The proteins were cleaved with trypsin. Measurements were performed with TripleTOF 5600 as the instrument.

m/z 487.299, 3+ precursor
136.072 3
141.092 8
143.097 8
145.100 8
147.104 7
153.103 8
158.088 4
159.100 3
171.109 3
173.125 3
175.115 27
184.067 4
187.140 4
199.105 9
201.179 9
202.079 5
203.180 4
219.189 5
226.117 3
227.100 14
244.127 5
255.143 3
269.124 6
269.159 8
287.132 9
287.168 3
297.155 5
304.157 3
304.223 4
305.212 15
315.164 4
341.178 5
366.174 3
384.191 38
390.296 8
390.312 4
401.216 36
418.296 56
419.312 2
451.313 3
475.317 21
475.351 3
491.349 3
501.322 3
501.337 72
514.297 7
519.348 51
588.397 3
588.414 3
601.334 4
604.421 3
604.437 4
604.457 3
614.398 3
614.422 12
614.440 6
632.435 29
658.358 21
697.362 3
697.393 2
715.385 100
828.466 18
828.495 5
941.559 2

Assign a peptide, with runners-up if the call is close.
[iTRAQ8plex]-ITIIGGSIPER (confident, 99%)

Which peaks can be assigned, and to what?
y2 at 304.157, y3 at 401.216, y4 at 514.297, y5 at 601.334, y6 at 658.358, y7 at 715.385, y8 at 828.466, y9 at 941.559, b1 at 418.296, b2 at 519.348, b3 at 632.435, y2-17 at 287.132, y3-17 at 384.191, y7-18 at 697.362, b2-18 at 501.337, b3-18 at 614.422, a1 at 390.296, a2 at 491.349, a3 at 604.437, intact tag at 305.212

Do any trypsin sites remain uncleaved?
Missed cleavages: none.